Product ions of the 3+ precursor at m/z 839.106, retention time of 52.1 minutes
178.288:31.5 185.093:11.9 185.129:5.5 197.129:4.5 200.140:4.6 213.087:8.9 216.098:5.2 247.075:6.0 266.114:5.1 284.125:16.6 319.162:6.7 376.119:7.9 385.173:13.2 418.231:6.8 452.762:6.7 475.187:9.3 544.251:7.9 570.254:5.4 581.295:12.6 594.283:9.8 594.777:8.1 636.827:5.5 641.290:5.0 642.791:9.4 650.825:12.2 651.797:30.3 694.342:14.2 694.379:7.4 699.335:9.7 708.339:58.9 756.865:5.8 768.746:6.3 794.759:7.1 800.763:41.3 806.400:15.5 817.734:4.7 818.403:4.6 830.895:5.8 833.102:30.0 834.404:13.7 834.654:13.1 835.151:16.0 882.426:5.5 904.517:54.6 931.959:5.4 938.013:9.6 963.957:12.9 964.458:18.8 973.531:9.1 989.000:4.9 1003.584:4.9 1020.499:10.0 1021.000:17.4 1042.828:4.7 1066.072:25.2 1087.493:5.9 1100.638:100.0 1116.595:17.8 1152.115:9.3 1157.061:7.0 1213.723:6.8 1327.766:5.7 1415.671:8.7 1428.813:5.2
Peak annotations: 319.162: y3; 418.231: y4; 581.295: y5; 694.379: y6; 904.517: y8; 452.762: y8(2+); 1003.584: y9; 1100.638: y10; 1213.723: y11; 1327.766: y12; 1428.813: y13; 938.013: y17(2+); 973.531: y18(2+); 1066.072: y20(2+); 1116.595: y21(2+); 1152.115: y22(2+); 800.763: y23(3+); 213.087: b2; 284.125: b3; 385.173: b4; 570.254: b6; 641.290: b7; 1087.493: b11; 544.251: b11(2+); 594.777: b12(2+); 651.797: b13(2+); 1415.671: b14; 708.339: b14(2+); 756.865: b15(2+); 806.400: b16(2+); 266.114: b3-18; 642.791: b13-18(2+); 699.335: b14-18(2+); 185.093: a2; 833.102: prec-18(3+); 197.129: int PV; 216.098: int TN
Possible peptides: {"DPATGQAHTAHTNLPVPLIYVGDK": "99%"}
Theoretical neutral mass: 2514.2867 Da
Matched intensity: 69%
Protein's organism: Escherichia coli
Observed mass: 2514.296 Da
Order taken from the database: G5-Q6, H8-H11, P17-L18, G22-K24

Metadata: Sample: Escherichia coli. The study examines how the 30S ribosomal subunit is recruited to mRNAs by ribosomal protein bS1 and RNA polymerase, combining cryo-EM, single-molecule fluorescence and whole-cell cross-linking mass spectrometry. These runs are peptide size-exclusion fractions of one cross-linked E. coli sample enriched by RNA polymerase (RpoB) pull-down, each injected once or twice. Conditions of this sample: fraction: peptide SEC fraction 8. Protein cleavage by trypsin. Instrument: Orbitrap Fusion Lumos, HCD.